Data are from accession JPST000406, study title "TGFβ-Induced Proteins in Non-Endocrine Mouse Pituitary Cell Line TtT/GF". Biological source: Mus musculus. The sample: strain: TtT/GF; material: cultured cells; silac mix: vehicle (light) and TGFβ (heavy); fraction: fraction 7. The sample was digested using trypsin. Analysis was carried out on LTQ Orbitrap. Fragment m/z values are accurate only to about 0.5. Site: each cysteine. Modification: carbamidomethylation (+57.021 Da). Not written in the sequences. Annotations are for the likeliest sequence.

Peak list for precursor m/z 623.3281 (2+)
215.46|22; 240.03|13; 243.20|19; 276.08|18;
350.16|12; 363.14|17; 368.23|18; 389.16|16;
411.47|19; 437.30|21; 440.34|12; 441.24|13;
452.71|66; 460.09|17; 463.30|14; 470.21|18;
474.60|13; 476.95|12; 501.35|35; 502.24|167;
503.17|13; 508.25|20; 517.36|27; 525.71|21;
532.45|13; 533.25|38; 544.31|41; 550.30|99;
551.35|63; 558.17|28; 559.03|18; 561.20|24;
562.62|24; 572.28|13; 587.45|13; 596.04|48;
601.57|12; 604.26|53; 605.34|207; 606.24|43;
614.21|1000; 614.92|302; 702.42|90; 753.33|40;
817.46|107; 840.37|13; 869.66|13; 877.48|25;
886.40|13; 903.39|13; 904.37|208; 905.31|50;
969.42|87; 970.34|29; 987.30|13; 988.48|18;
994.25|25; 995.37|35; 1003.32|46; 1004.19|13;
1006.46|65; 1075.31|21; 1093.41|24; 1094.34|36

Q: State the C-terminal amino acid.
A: Lysine (K).

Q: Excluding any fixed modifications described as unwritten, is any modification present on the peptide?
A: Yes; a heavy SILAC label on K11.

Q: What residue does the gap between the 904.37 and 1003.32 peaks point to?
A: The residue mass of valine (V) is 99.07, which matches the gap of 98.95.

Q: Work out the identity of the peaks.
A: y4 at 517.36, y6 +AN at 702.42, y7 +D at 817.46, y8 +S at 904.37, y8^2 at 452.71, y9 +V at 1003.32, y9^2 at 502.24, b5 at 544.31, b9 at 994.25, b10 +V at 1093.41, y10-18^2 or y10-17^2 at 550.30, parent-18^2 at 614.21, y8 isotope at 905.31, y9 isotope at 1004.19

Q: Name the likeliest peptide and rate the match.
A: ELVSDANQHVK(+6) 0.99

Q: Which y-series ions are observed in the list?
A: y4, y6, y7, y8 and y9.

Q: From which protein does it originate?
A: Serine/threonine-protein phosphatase 2A 65 kDa regulatory subunit A alpha isoform (Ppp2r1a, Q76MZ3), residues 332 to 342.